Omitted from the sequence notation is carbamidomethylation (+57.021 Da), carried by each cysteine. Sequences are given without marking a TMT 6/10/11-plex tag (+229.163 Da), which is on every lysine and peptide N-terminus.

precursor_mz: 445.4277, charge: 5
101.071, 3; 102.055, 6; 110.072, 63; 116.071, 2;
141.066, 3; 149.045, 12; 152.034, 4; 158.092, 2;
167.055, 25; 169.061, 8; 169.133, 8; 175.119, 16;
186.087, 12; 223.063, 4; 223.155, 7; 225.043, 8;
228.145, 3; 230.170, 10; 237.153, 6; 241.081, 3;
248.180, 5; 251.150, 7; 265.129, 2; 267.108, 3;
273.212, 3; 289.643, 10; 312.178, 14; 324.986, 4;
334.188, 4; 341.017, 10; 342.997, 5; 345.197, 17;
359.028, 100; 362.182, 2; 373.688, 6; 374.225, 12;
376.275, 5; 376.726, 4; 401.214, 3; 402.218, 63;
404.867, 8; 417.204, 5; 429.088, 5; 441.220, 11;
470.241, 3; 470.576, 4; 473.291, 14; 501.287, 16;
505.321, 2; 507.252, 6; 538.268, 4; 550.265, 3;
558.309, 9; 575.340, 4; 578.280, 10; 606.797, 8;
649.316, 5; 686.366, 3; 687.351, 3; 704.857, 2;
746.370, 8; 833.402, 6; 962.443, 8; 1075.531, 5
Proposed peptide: DGVGQEPVHLESPAHEHR [0.99]
Modified residues: only the fixed ones
Chemical formula: C92[13C]4H148N29[15N]O31
Calculated monoisotopic mass: 2222.1031 Da
Error: -0.5 ppm
Bonds covered: 16 of 17
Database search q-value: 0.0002
Source protein: Alpha-1B-glycoprotein (A1BG, Q2KJF1)
Location: 63-80
Neutral mass: 2222.102 Da
Residues whose order the peaks leave open: P7-V8
Peaks accounted for: imm. H = 110.072, b2+ = 402.218, b1+ = 345.197, b3+ = 501.287, y1+ = 175.119, y2+ = 312.178, a3+ = 473.291, a2+ = 374.225, int GQ = 186.087, y3+ = 441.220, y4+ = 578.280, tag ion = 230.170, y4++ = 289.643, b4+ = 558.309, y10++ = 606.797, y8+ = 962.443, y10+++ = 404.867, y6+ = 746.370, int HL = 251.150, int HL-CO = 223.155, y6++ = 373.688, y7+ = 833.402, imm. E = 102.055, y9+ = 1075.531, y7++ = 417.204, y5+ = 649.316, y9++ = 538.268, y12+++ isotope = 470.576, int PVH = 334.188, imm. Q = 101.071, y12+++ = 470.241, b5+ = 686.366, b11-NH3++ = 687.351, int HE = 267.108, y1-NH3+ = 158.092, y12++ = 704.857

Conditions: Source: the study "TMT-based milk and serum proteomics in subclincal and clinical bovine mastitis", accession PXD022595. Species sampled: Bos taurus. Enzyme: trypsin. Tandem mass spectra were obtained on Q Exactive.